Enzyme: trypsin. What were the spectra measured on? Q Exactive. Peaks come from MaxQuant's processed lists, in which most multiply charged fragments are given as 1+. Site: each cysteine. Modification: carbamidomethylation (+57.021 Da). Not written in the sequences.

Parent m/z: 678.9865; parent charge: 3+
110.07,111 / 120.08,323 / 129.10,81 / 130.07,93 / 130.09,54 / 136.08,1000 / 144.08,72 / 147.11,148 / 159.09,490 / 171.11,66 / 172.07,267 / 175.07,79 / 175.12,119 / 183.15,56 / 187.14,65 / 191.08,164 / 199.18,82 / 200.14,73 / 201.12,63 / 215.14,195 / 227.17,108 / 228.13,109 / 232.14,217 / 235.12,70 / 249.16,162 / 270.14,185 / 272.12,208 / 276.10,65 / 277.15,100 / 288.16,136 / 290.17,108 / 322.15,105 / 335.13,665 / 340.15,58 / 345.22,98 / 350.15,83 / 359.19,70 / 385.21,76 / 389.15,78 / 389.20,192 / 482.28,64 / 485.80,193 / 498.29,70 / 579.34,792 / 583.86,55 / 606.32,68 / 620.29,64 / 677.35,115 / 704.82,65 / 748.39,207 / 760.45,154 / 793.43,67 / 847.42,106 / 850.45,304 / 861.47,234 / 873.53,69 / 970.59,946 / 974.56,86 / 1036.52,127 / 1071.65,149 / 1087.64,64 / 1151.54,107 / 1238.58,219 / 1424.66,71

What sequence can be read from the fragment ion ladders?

At charge 3+, a precursor m/z of 678.9865 gives a neutral mass of 2033.938 Da.

Beginning at water plus a proton (19.018), read the y ions from the C-terminus:
y1 175.12: +156.10 = R
y2 232.14: +57.02 = G
y3 345.22: +113.08 = L/I
y4 482.28: +137.06 = H
y5 579.34: +97.06 = P
y7 793.43: +214.09 = a gap, perhaps D + V
y8 850.45: +57.02 = G
y9 1036.52: +186.07 = W
y10 1151.54: +115.02 = D
y11 1238.58: +87.04 = S
y12 1424.66: +186.08 = W
MH+ exceeds the last y ion by 610.28, corresponding to a gap, not read here

Start at 1.007 (a proton) and follow the b series from the N-terminus:
b2 172.07: +171.06 = a gap, perhaps G + N
b3 335.13: +163.06 = Y

b 335.13 plus y 1424.66 differs from the neutral mass plus two protons by 276.16 = a gap, perhaps L/I + Y

Partial sequence: (171.06 Da)Y(276.16 Da)WSDWG(214.09 Da)PHLGR. Mass does not tell L from I, so L stands for either.

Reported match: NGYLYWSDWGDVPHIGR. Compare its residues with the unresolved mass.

171.06: NG, 171.064 by calculation
276.16: LY, 276.147 by calculation
214.09: DV, 214.095 by calculation
Calculated mass 2033.938 Da; observed 2033.938 Da.

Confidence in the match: 99%
Ion assignments: {"immonium H": 110.07, "immonium Y": 136.08, "a2": 144.08, "immonium W": 159.09, "internal IG": 171.11, "b2": 172.07, "y1": 175.12, "y2": 232.14, "internal PH": 235.12, "internal YL-CO": 249.16, "internal GDV": 272.12, "internal YL": 277.15, "y5++": 290.17, "internal YW-CO": 322.15, "b3": 335.13, "y3": 345.22, "internal YW": 350.15, "internal WSD": 389.15, "y4": 482.28, "y5": 579.34, "y7": 793.43, "y8": 850.45, "y9": 1036.52, "y10": 1151.54, "y11": 1238.58, "y12": 1424.66}